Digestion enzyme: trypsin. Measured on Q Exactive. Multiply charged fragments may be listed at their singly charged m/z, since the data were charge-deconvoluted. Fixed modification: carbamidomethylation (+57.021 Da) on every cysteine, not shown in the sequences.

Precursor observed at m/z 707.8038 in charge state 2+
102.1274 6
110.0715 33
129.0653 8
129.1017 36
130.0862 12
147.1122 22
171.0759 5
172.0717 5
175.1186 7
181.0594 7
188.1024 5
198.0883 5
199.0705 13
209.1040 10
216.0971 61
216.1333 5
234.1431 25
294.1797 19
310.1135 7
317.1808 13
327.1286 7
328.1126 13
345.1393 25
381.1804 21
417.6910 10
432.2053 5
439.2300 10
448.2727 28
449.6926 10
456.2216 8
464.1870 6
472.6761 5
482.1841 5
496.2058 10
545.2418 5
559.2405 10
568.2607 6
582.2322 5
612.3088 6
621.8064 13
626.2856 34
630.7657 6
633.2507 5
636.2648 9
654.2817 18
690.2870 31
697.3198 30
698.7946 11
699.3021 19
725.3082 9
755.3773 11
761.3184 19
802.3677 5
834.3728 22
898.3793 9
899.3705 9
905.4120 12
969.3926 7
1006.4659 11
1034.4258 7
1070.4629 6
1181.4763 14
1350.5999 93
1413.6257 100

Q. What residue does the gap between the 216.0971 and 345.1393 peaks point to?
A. gap=129.0422; residue=glutamate (E); residue mass=129.0426

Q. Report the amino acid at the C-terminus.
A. Lysine, i.e. K.

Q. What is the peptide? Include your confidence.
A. {"TNETAHAGHDM(+15.99)SK": "99%"}

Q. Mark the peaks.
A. 216.10 b2; 129.10 y1-H2O; 626.29 a6; 110.07 imm. H; 690.29 y6; 697.32 y7-CH4SO; 234.14 y2; 345.14 b3; 147.11 y1; 381.18 y3; 761.32 y7; 654.28 b6; 317.18 y3-CH4SO; 328.11 b3-NH3; 199.07 b2-NH3; 130.09 y1-NH3; 1006.47 y10-CH4SO; 698.79 precursor-H2O²⁺; 496.21 y4; 209.10 int(AH); 449.69 y8²⁺; 636.26 b6-H2O; 898.38 y8; 129.07 int(AG); 327.13 b3-H2O; 1034.43 b10; 310.11 int(GHD); 1070.46 y10; 432.21 y4-CH4SO; 216.13 y2-H2O; 582.23 b11-H2O²⁺; 198.09 b2-H2O; 188.10 a2

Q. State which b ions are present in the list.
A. b2, b3, b6 and b10.

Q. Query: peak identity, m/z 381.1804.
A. The peak at m/z 381.1804 belongs to y3, i.e. the last 3 residues (MSK), charge 1+.